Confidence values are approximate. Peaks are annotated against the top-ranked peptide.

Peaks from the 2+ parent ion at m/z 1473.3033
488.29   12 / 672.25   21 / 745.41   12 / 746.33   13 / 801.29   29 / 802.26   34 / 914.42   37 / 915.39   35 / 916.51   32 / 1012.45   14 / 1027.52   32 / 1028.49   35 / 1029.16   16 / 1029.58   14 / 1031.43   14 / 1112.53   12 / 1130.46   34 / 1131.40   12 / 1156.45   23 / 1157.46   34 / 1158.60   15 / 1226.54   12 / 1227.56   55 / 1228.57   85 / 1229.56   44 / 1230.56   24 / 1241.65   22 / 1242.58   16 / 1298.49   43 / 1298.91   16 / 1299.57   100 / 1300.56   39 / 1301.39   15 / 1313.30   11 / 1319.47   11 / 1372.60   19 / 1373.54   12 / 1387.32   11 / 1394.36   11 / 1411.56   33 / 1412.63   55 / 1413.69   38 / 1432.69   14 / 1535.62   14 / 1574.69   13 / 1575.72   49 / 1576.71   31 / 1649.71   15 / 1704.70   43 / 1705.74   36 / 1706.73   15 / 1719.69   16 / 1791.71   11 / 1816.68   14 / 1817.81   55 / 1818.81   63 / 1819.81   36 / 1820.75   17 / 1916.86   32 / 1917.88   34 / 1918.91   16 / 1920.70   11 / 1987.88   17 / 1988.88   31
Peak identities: y12 at 1227.56, y13 at 1298.49, y9 at 914.42, y14 at 1411.56, y10 at 1027.52, y8 at 801.29, y11 at 1156.45, y7 at 672.25, b13 at 1242.58, b11-H2O at 1012.45, y15 at 1574.69, b8 at 745.41, y5 at 488.29, b12-NH3 at 1112.53
Candidate: IGSGAPVYLTAVLEYLAAEILELAGNAAR, 90%
Formula: C134H217N33O41; Theoretical neutral mass: 2944.5910 Da; Intensity explained: 20%; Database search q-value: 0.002; Order taken from the database: I1-Y8, L9-L13, L23-A24, G25-R29

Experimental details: This sample is of Saccharomyces cerevisiae origin. The protease used was trypsin. Instrument of acquisition: Orbitrap Eclipse. Fragment m/z values are accurate only to about 0.5.